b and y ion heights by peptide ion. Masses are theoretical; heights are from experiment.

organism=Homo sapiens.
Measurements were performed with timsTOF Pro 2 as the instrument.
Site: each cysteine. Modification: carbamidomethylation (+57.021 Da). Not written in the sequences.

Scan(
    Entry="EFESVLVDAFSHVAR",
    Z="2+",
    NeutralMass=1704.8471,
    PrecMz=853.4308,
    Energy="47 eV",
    mz=np.array([1429.743, 1300.701, 1224.578, 1213.669, 1114.600, 1001.516, 990.478, 919.441, 902.448, 804.414, 787.421, 716.384, 705.345, 592.261, 569.315, 493.193, 482.283, 406.161, 345.224, 277.118]),
    intensity=np.array([0.034, 0.114, 0.061, 0.163, 0.564, 1.000, 0.169, 0.196, 0.623, 0.153, 0.644, 0.298, 0.199, 0.439, 0.463, 0.077, 0.377, 0.399, 0.190, 0.236]),
    ann=["y13", "y12", "b11", "y11", "y10", "y9", "b9", "b8", "y8", "b7", "y7", "y6", "b6", "b5", "y5", "b4", "y4", "b3", "y3", "b2"]
)

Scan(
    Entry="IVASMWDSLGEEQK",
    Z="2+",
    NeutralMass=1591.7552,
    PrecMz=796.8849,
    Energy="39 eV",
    mz=np.array([1309.573, 1091.500, 905.421, 803.376, 790.394, 703.362, 688.349, 590.278, 533.257]),
    intensity=np.array([0.387, 0.763, 0.525, 0.688, 1.000, 0.638, 0.712, 0.913, 0.913]),
    ann=["y11", "y9", "y8", "b7", "y7", "y6", "b6", "y5", "y4"]
)

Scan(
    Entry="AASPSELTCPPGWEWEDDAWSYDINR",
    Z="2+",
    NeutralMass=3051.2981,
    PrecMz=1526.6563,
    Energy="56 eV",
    mz=np.array([1383.581, 1139.512, 1024.485, 1014.456, 953.448, 917.403, 767.368, 757.373, 680.336, 517.273, 402.246]),
    intensity=np.array([0.920, 0.590, 0.580, 0.110, 0.710, 1.000, 0.500, 0.580, 0.590, 0.510, 0.730]),
    ann=["y11", "y9", "y8", "b10", "y7", "b9", "y6", "b8", "y5", "y4", "y3"]
)

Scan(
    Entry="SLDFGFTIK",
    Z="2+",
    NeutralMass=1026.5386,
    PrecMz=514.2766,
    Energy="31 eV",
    mz=np.array([827.430, 712.403, 667.309, 565.334, 508.313, 361.245, 316.150]),
    intensity=np.array([1.000, 0.602, 0.298, 0.335, 0.398, 0.476, 0.403]),
    ann=["y7", "y6", "b6", "y5", "y4", "y3", "b3"]
)

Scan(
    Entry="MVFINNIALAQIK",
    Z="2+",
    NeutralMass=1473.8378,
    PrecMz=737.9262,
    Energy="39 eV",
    mz=np.array([1328.740, 1244.736, 1097.668, 1016.560, 984.584, 903.476, 870.541, 832.439, 756.498, 719.354, 643.414, 605.312, 572.377, 491.269, 459.293, 388.255, 378.185, 260.197, 231.116]),
    intensity=np.array([0.046, 0.234, 0.090, 0.134, 1.000, 0.139, 0.879, 0.371, 0.490, 0.247, 0.283, 0.193, 0.314, 0.253, 0.255, 0.245, 0.363, 0.134, 0.325]),
    ann=["b12", "y11", "y10", "b9", "y9", "b8", "y8", "b7", "y7", "b6", "y6", "b5", "y5", "b4", "y4", "y3", "b3", "y2", "b2"]
)

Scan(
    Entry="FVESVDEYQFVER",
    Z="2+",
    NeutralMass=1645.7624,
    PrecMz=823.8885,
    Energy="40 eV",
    mz=np.array([1499.701, 1400.633, 1271.590, 1244.547, 1184.558, 1097.479, 1085.490, 970.463, 969.420, 841.420, 806.357, 678.357, 677.314, 562.287, 550.298, 463.219, 403.230, 376.187, 304.162, 247.144]),
    intensity=np.array([0.232, 0.197, 0.419, 0.161, 0.202, 0.194, 0.889, 0.545, 0.155, 0.607, 0.264, 0.466, 0.361, 0.229, 1.000, 0.419, 0.208, 0.830, 0.560, 0.455]),
    ann=["y12", "y11", "y10", "b10", "y9", "b9", "y8", "y7", "b8", "y6", "b7", "y5", "b6", "b5", "y4", "b4", "y3", "b3", "y2", "b2"]
)

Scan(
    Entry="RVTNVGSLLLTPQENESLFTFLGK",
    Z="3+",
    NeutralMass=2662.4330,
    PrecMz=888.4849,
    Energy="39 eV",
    mz=np.array([1610.806, 1509.758, 1154.689, 1053.641, 1041.562, 940.557, 919.984, 912.519, 876.468, 827.473, 825.487, 811.947, 805.907, 755.383, 714.389, 712.403, 577.848, 570.336, 565.334, 527.324, 471.267, 464.287, 317.218, 314.182]),
    intensity=np.array([0.076, 0.410, 0.410, 0.465, 0.417, 0.278, 0.514, 0.299, 0.792, 0.542, 0.521, 0.285, 0.493, 0.597, 0.611, 0.590, 1.000, 0.597, 0.514, 0.833, 0.528, 0.604, 0.653, 0.090]),
    ann=["y14", "y13", "b11", "b10", "y9", "b9", "b17++", "y8", "b16++", "b8", "y7", "b15++", "y14++", "y13++", "b7", "y6", "b11++", "b5", "y5", "b10++", "b4", "y4", "y3", "b6++"]
)